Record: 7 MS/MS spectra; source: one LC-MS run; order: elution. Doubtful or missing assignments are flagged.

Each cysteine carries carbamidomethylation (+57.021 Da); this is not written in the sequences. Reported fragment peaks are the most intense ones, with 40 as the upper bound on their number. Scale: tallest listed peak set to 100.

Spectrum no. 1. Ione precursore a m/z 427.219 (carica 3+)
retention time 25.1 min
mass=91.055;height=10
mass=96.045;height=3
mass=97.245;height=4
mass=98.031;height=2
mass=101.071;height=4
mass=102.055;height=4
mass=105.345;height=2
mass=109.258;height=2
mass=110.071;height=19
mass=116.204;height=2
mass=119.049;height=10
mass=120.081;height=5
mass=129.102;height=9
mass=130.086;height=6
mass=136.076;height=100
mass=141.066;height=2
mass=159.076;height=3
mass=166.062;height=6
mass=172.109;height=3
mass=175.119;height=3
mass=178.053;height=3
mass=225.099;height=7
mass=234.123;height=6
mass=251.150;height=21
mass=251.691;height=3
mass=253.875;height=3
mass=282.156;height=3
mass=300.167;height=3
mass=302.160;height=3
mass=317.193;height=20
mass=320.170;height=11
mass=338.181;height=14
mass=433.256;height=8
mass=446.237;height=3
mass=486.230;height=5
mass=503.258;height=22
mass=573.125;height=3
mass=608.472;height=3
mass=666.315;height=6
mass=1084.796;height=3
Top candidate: IHSIYYGEQR[+14.0157]
Estimated confidence: likely
Alternative assignments: IHSIYYGE[+14.0157]QR (unlikely)
Precursor neutral mass: 1278.635 Da
Fragment matches, taking the likeliest candidate: 101.07 imm. Q, 102.06 imm. E, 110.07 imm. H, 136.08 imm. Y, 172.11 y1-NH3, 225.10 int. HS, 251.15 b2, 300.17 y2-NH3, 317.19 y2, 320.17 b3-H2O, 338.18 b3, 433.26 b4-H2O, 446.24 y3, 486.23 y4-NH3, 503.26 y4, 666.32 y5

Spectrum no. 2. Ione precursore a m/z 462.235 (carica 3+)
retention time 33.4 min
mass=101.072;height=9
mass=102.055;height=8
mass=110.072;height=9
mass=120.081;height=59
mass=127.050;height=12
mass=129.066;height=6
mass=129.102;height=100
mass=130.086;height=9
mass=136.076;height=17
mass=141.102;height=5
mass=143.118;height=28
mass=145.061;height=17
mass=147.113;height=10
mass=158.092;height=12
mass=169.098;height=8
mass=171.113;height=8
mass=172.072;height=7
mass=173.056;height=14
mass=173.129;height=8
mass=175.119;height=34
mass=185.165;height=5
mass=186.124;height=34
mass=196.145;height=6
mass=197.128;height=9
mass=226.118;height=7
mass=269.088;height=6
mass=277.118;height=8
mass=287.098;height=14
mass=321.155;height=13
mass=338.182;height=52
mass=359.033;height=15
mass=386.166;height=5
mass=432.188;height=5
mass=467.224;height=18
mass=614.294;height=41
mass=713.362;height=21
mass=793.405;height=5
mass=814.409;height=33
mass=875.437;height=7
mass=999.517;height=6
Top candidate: N[+0.9840]GNVGKTVFEYR
Estimated confidence: probable
Alternative assignments: NGN[+0.9840]VGKTVFEYR (unlikely)
Intensity explained: 61%
Precursor neutral mass: 1383.683 Da
Fragment matches, taking the likeliest candidate: 102.06 imm. E, 120.08 imm. F, 136.08 imm. Y, 145.06 a2, 158.09 y1-NH3, 172.07 int. GN, 173.06 b2, 175.12 y1, 186.12 int. GK, 269.09 b3-H2O, 277.12 int. FE, 287.10 b3, 321.16 y2-NH3, 338.18 y2, 386.17 b4, 467.22 y3, 614.29 y4, 713.36 y5, 814.41 y6, 999.52 y8

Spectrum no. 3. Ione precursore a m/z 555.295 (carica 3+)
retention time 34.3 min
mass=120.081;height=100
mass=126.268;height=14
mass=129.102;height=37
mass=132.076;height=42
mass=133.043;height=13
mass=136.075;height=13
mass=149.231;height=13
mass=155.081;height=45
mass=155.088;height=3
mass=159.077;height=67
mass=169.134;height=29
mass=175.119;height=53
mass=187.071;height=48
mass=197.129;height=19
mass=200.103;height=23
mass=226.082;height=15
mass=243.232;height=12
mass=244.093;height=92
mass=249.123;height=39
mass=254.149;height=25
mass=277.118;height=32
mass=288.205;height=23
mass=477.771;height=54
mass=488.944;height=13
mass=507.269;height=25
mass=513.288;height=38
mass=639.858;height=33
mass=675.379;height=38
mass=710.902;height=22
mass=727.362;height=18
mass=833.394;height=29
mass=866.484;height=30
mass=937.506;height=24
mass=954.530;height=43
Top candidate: DAGAAGPVAPLCPGRVR
Estimated confidence: probable
Intensity explained: 62%
Precursor neutral mass: 1662.863 Da
Termini: one end was not made by the enzyme
Fragment matches: 133.04 imm. C(cam), 155.08 int. GP, 159.08 a2, 169.13 int. PV-CO, 175.12 y1, 187.07 b2, 197.13 int. PV, 200.10 int. AGA, 226.08 b3-H2O, 244.09 b3, 254.15 int. GPV, 477.77 y8++, 513.29 y9++, 639.86 y12++, 675.38 y13++, 710.90 y14++, 727.36 y6-NH3, 937.51 y8-NH3, 954.53 y8

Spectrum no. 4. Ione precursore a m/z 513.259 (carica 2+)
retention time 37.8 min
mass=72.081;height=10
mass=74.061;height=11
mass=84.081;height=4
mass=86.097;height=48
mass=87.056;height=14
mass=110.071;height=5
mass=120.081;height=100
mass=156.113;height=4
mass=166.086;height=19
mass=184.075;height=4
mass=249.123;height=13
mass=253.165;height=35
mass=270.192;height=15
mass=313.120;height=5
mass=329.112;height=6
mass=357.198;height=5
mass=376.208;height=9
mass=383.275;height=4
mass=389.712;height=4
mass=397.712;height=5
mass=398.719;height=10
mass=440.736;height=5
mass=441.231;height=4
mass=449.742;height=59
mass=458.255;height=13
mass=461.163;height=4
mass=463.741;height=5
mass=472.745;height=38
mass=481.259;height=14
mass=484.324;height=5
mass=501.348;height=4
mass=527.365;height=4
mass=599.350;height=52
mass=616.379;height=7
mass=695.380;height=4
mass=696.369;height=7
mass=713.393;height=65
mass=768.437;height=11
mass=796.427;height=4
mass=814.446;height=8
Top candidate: IRITDNM[+15.9949]F
Estimated confidence: confident
Intensity explained: 66%
Precursor neutral mass: 1024.503 Da
Termini: one end was not made by the enzyme
Fragment matches: 74.06 imm. T, 86.10 imm. L/I, 87.06 imm. N, 120.08 imm. F, 166.09 y1, 249.12 y2-CH4SO, 253.17 b2-NH3, 270.19 b2, 313.12 y2, 357.20 b6++, 383.28 b3, 481.26 p-CH4SO++, 484.32 b4, 599.35 b5, 695.38 b6-H2O, 696.37 b6-NH3, 713.39 b6, 796.43 b7-CH4SO

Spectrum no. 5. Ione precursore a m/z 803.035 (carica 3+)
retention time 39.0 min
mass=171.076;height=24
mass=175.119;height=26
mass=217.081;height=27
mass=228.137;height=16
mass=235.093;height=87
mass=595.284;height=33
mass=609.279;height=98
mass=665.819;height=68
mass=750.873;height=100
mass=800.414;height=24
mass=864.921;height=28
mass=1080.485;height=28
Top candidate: CGSGPVHISGQHLVAVEEDAESE
Estimated confidence: probable
Intensity explained: 82%
Precursor neutral mass: 2406.083 Da
Termini: one end was not made by the enzyme
Fragment matches: 217.08 y2-H2O, 235.09 y2, 609.28 b12++, 665.82 b13++, 750.87 b15++, 800.41 b16++, 864.92 b17++, 1080.49 b11

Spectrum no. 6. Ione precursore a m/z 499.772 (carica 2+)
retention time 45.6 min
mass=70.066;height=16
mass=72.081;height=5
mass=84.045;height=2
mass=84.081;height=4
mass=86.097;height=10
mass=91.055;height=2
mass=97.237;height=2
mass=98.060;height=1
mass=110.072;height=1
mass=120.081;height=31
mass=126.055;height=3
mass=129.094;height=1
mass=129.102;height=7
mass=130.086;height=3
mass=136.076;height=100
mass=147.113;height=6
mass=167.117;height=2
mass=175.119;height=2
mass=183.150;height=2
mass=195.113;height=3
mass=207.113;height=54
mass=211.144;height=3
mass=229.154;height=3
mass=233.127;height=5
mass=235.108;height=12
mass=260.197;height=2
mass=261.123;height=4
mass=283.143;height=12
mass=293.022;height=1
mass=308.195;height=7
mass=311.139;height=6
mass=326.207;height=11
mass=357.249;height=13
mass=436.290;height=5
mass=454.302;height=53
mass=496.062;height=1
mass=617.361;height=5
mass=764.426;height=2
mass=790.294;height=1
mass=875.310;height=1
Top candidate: AYFYPPLK
Estimated confidence: confident
Intensity explained: 91%
Precursor neutral mass: 997.529 Da
Termini: one end was not made by the enzyme
Fragment matches: 70.07 imm. P, 84.08 imm. K-NH3, 86.10 imm. L/I, 120.08 imm. F, 129.10 y1-H2O, 130.09 y1-NH3, 136.08 imm. Y, 147.11 y1, 167.12 int. PP-CO, 183.15 int. PL-CO, 195.11 int. PP, 207.11 a2, 211.14 int. PL, 233.13 int. YP-CO, 235.11 b2, 260.20 y2, 261.12 int. YP, 283.14 int. YF-CO, 308.20 int. PPL, 311.14 int. YF, 357.25 y3, 436.29 y4-H2O, 454.30 y4, 617.36 y5, 764.43 y6

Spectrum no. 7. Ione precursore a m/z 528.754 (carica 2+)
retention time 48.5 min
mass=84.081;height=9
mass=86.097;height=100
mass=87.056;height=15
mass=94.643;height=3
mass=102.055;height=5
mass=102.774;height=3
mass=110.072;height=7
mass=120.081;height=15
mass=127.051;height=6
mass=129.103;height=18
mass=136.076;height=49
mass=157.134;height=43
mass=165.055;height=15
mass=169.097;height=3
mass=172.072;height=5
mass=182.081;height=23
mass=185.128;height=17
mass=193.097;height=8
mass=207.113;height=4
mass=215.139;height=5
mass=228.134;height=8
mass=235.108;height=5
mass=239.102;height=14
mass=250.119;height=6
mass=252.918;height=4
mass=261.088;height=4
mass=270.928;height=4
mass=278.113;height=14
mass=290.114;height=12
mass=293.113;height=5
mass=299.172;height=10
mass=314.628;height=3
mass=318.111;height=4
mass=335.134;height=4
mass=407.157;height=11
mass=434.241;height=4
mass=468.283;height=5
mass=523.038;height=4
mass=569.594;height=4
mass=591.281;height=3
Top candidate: ALNYEINGY
Estimated confidence: confident
Intensity explained: 69%
Precursor neutral mass: 1055.493 Da
Termini: one end was not made by the enzyme
Fragment matches: 86.10 imm. L/I, 87.06 imm. N, 102.06 imm. E, 136.08 imm. Y, 157.13 a2, 172.07 int. NG, 182.08 y1, 185.13 b2, 228.13 int. LN, 239.10 y2, 250.12 int. NY-CO, 278.11 int. NY, 293.11 int. YE, 299.17 b3, 335.13 y3-H2O, 407.16 int. NYE, 591.28 b5

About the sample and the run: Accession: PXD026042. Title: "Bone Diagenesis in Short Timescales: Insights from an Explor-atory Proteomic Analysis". The origin of the sample is Rattus rattus. Exploratory bottom-up proteomics of rat limb bones to see how post-mortem conditions affect bone protein decay over short forensic timescales. Whole carcasses and excised fleshed limbs were exposed on a plastic surface, and defleshed bones were buried in soil. Samples were retrieved at intervals over 28 weeks, with 0-week controls. Recorded for this sample: material: limb bone; extract: acid-insoluble guanidine hydrochloride extract. The protease here was trypsin. Run on Q Exactive HF.